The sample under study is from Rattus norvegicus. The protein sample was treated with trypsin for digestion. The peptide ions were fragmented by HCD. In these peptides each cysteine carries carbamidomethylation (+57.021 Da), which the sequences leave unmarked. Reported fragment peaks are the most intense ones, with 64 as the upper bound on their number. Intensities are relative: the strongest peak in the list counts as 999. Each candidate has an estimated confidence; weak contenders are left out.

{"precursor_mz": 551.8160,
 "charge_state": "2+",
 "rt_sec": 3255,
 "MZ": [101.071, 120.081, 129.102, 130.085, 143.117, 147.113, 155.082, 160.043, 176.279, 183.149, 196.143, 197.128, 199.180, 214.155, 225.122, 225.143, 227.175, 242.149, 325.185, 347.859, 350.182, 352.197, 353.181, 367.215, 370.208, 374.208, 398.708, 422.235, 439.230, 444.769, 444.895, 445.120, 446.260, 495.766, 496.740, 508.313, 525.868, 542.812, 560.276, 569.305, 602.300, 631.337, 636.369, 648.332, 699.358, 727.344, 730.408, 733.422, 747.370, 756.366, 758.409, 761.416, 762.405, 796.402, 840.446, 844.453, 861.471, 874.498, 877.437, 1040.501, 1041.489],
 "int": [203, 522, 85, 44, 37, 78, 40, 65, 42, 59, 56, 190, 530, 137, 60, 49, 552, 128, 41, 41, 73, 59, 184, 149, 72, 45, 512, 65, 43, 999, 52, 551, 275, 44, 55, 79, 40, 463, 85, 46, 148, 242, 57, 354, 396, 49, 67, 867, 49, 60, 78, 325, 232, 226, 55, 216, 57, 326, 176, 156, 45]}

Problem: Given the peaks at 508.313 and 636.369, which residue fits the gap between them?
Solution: Observed difference: 128.056. Matching residue: glutamine (Q). Residue mass: 128.059.

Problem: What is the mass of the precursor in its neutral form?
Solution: In daltons, 1101.617, from (m/z − 1.00728) × 2.

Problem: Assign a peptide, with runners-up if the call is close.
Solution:
1. QLQPQFTLK, probability 99%

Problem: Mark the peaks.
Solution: 101.071 -> a1, 120.081 -> Imm-F, 129.102 -> y1-H2O, 130.085 -> y1-NH3, 147.113 -> y1, 214.155 -> a2, 225.122 -> b2-NH3, 242.149 -> b2, 352.197 -> b3-H2O, 353.181 -> b3-NH3, 367.215 -> y6++, 370.208 -> b3, 422.235 -> y7-H2O++, 508.313 -> y4, 542.812 -> precursor-H2O++, 636.369 -> y5, 733.422 -> y6, 844.453 -> y7-NH3

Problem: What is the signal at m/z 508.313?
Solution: What appears at m/z 508.313 is y4, namely the last 4 residues (FTLK), charge 1+.

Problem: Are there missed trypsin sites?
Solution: No missed cleavages.

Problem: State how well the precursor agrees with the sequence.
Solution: Theory gives m/z 551.8164; the error is then -0.7 ppm.